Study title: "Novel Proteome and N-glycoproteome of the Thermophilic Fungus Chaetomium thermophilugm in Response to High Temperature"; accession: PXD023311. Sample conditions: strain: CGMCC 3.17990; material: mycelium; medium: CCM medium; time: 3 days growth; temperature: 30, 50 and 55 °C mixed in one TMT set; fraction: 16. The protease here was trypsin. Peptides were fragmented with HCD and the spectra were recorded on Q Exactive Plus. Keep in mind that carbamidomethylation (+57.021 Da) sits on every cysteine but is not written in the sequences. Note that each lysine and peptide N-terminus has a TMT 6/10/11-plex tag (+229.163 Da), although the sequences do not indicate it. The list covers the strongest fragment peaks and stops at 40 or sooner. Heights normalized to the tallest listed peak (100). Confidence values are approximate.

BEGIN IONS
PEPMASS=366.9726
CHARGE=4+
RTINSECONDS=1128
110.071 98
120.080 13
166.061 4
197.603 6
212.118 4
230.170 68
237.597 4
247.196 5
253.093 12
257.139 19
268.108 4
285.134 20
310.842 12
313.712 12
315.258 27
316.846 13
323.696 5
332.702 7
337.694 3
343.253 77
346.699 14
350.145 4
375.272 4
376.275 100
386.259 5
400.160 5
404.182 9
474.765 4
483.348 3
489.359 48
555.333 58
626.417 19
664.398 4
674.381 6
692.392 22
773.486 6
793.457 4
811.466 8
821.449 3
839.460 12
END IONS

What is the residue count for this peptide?
8 residues in total.

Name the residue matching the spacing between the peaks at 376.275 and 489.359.
Subtraction gives 113.084, which matches the residue mass of leucine or isoleucine (L/I) (113.084).

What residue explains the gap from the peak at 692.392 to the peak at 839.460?
The difference is 147.068, which corresponds to phenylalanine (F), residue mass 147.068.

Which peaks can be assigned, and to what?
H immonium: 110.071
F immonium: 120.080
cleaved tag: 230.170
DH internal: 253.093
HF-28 internal: 257.139
HF internal: 285.134
y3^2: 313.712
a1: 315.258
b4-18^2: 337.694
b1: 343.253
b4^2: 346.699
PDH internal: 350.145
y1: 376.275
DHF internal: 400.160
y2: 489.359
b3: 555.333
y3: 626.417
a4: 664.398
b4-18: 674.381
b4: 692.392
y4: 773.486
a5: 811.466
b5-18: 821.449
b5: 839.460

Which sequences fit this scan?
LPDHFHLK
Match probability: 0.99

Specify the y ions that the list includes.
y1, y2, y3 and y4.

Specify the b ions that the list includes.
b1, b3, b4 and b5.

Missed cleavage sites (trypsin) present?
It has none.

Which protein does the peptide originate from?
Uncharacterized protein (CTHT_0069900, G0SHG1, Chaetomium thermophilum), residues 151 to 158.